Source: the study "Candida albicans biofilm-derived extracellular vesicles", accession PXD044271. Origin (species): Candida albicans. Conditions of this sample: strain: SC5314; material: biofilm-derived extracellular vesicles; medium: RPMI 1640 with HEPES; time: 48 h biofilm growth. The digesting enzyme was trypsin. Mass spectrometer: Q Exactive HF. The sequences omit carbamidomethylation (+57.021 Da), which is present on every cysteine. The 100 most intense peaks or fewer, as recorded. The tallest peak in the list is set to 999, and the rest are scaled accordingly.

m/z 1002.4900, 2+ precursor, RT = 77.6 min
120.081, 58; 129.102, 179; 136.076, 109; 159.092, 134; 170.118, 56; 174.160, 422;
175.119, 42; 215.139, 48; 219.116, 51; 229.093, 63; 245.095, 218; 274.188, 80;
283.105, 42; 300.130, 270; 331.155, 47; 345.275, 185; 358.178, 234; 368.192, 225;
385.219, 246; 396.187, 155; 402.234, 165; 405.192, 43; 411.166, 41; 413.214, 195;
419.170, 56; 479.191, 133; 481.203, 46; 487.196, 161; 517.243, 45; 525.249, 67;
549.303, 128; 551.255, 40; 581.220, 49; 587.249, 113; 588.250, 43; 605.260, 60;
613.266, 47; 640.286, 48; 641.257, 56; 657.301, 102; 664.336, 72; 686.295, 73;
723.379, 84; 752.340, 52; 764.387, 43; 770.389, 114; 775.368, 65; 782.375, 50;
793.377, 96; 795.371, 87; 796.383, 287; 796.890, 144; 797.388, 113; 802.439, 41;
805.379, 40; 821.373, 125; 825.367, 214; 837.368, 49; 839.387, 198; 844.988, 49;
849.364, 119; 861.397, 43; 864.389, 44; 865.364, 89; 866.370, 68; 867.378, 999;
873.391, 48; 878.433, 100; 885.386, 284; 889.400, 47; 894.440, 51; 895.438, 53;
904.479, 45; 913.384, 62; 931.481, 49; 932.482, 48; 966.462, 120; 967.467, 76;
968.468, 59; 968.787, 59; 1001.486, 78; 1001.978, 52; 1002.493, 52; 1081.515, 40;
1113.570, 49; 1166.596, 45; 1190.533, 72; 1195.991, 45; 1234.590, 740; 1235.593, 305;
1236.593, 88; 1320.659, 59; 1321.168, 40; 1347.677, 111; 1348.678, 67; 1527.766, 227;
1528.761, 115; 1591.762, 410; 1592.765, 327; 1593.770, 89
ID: AGGNIPM[+15.9949]IPGWVMDFPTGK, probability 99%
Molecular formula: C91H138N22O25S2; Monoisotopic mass: 2002.9645 Da; Mass error: +0.5 ppm; Cleavages seen: 9 of 18; From protein: Hexokinase-2 (HXK2, P83776); Organism: Candida albicans; Precursor neutral mass: 2002.965 Da; Order not shown by the fragments: A1-N4, P6-M7, P9-W11, P16-K19
Peak annotations: 402.23 = y4, 549.30 = y5, 664.34 = y6, 795.37 = y7, 894.44 = y8, 1234.59 = y11, 1347.68 = y12, 1591.76 = y14, 796.38 = y14++, 300.13 = b4, 413.21 = b5, 657.30 = b7, 770.39 = b8, 129.10 = y1-H2O, 1527.77 = y14-CH4SO, 764.39 = y14-CH4SO++, 283.11 = b4-NH3, 396.19 = b5-NH3, 385.22 = a5, 1002.49 = p++, 229.09 = int. GGN, 358.18 = int. IPM[+15.9949], 686.30 = int. PGWVMD, 120.08 = imm F, 159.09 = imm W, 796.89 = y14++ iso1, 797.39 = y14++ iso2, 895.44 = y8 iso1, 1235.59 = y11 iso1, 1236.59 = y11 iso2, 1348.68 = y12 iso1, 1528.76 = y14-CH4SO iso1, 1592.77 = y14 iso1, 1593.77 = y14 iso2